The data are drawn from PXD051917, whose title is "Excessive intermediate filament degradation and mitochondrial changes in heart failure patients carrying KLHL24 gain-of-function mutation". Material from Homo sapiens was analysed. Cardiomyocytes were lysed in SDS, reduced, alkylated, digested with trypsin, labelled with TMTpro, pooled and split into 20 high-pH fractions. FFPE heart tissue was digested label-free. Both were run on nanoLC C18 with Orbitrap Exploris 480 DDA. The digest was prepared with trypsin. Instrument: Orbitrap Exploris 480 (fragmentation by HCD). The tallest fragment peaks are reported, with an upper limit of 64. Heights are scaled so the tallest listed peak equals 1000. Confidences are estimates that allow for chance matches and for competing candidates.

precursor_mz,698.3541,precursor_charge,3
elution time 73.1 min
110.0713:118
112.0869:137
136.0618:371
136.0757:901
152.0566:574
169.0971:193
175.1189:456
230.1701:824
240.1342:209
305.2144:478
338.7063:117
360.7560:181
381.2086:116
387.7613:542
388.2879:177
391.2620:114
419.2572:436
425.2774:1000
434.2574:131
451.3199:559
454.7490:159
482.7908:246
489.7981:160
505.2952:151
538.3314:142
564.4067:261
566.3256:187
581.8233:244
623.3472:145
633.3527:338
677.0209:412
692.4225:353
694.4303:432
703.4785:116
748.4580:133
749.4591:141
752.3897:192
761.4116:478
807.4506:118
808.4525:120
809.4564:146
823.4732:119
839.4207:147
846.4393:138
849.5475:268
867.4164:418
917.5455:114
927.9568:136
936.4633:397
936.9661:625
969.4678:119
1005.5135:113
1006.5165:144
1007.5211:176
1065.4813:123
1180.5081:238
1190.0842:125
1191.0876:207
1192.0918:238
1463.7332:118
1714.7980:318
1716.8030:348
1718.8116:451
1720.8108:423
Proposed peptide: (tmtpro)-NFGEDM(ox)DDERLK(tmtpro)
Probability: 0.99
PTMs: a TMTpro tag on the N-terminus, oxidation on M6 and a TMTpro tag on K12
Monoisotopic mass: 2092.0392 Da
Explained intensity: 33%
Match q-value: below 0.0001
Order not fixed by the main ion series: M6-D7
What each peak is: R-NH3 immonium at 112.0869; whole tag at 305.2144; y(3)(2+) at 360.7560; a(1) at 391.2620; b(1) at 419.2572; y(4)(2+) at 425.2774; y(1) at 451.3199; y(5)(2+) at 482.7908; a(2) at 538.3314; y(2) at 564.4067; b(2) at 566.3256; b(3) at 623.3472; prec-CH4SO(3+) at 677.0209; y(3)-NH3 at 703.4785; b(4) at 752.3897; a(5) at 839.4207; y(4) at 849.5475; b(5) at 867.4164; b(7)-CH4SO at 1065.4813; b(8)-CH4SO at 1180.5081; y(10)-CH4SO at 1463.7332